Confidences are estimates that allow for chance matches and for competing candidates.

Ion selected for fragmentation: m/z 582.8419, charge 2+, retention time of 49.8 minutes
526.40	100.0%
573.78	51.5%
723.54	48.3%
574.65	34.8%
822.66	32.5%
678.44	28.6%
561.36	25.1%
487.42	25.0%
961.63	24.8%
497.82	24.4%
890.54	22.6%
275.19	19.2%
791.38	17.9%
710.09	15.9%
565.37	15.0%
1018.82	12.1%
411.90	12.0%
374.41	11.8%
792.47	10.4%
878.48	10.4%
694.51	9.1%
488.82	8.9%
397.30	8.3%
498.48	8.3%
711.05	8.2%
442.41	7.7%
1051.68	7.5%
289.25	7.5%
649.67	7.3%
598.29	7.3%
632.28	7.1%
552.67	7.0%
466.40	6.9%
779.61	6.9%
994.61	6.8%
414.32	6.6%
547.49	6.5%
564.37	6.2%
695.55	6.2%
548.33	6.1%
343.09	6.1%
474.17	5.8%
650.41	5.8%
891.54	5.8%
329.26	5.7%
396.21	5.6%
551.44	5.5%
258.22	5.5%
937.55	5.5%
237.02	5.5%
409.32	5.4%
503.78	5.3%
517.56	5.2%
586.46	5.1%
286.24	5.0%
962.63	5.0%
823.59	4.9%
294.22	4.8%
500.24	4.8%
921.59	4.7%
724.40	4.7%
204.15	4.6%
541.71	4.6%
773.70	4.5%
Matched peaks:
204.15 → y2 +GK
275.19 → y3 +A
374.41 → y4 +V
487.42 → y5 +L
586.46 → y6 +V
723.54 → y7 +H
822.66 → y8 +V
411.90 → y8++
937.55 → y9 +D
994.61 → y10 +G
497.82 → y10++
1051.68 → y11 +G
526.40 → y11++
343.09 → b4
442.41 → b5 +V
678.44 → b7 +HV
791.38 → b8 +L
890.54 → b9 +V
961.63 → b10 +A
1018.82 → b11 +G
258.22 → y3-NH3
488.82 → y10-H2O++
561.36 → b6-H2O
414.32 → a5
650.41 → a7
573.78 → prec-H2O++
724.40 → y7 iso1
792.47 → b8 iso1
823.59 → y8 iso1
891.54 → b9 iso1
962.63 → b10 iso1
Proposed sequence: IGGDVHVLVAGK
Reliability: 99%
Mods: none; Precursor mass error: +2.6 ppm; Cleavages seen: 11 of 11; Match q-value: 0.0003; Observed mass: 1163.669 Da

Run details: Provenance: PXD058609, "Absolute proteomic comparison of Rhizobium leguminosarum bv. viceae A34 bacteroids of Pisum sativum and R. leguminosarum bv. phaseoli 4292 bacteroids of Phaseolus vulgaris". Recorded for this sample: material: root nodule bacteroids. The peptides result from digestion with trypsin. Acquired on LTQ Orbitrap with CID. MS2 resolution: low (0.5 m/z tolerance).